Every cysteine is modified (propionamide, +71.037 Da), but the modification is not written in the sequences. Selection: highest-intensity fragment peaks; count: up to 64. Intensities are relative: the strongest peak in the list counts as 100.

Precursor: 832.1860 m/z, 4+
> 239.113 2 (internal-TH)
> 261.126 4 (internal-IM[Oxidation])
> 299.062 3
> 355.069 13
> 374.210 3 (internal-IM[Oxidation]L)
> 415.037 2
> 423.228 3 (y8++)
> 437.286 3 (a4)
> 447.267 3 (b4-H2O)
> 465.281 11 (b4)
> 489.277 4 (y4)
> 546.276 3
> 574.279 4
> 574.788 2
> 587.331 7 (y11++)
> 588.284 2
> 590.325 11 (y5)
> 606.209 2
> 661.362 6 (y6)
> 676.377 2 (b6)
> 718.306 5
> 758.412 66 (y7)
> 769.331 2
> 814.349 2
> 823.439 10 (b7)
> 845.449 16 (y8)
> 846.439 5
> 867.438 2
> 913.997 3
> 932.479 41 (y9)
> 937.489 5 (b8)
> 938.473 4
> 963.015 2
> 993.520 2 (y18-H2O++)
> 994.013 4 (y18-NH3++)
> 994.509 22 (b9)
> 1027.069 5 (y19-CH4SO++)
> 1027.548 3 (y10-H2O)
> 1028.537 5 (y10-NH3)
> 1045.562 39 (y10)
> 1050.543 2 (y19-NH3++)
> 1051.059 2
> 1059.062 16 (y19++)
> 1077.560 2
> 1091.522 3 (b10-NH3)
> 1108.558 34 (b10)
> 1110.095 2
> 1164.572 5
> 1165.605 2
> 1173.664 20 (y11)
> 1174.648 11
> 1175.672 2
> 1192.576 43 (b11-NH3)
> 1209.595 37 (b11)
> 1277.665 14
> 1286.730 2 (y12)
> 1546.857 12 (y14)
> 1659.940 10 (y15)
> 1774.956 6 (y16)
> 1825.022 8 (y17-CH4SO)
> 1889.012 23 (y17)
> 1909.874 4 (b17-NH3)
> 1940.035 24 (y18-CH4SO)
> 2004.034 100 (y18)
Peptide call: IITHPNFNGNTLDNDIM[Oxidation]LIKLSSPATLNSR
Chance of being right: 99%
Monoisotopic mass: 3324.7136 Da; Mass error: +0.4 ppm; Share of listed intensity explained: 87%; Cleavages seen: 21 of 29; Taxon: Sus scrofa

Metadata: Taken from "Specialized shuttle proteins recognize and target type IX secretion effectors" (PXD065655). Derived from Flavobacterium johnsoniae. Cells cross-linked with DSSO, lysed in DDM, anti-GFP agarose pull-down, short SDS-PAGE stacking, in-gel trypsin digest; nanoLC C18 50 cm, Q Exactive Plus, data-dependent top-10 HCD, label-free quantification. Sample details: strain: CJ1827 (streptomycin-resistant derivative of ATCC 17061); material: cell lysate; medium: Casitone Yeast Extract (CYE); extract: anti-GFP co-immunoprecipitation after DSSO cross-linking. Proteins were cut into peptides with trypsin. Acquisition instrument: Q Exactive Plus. These are deconvoluted peaks, so an ion of higher charge, the precursor included, can appear at its 1+ m/z.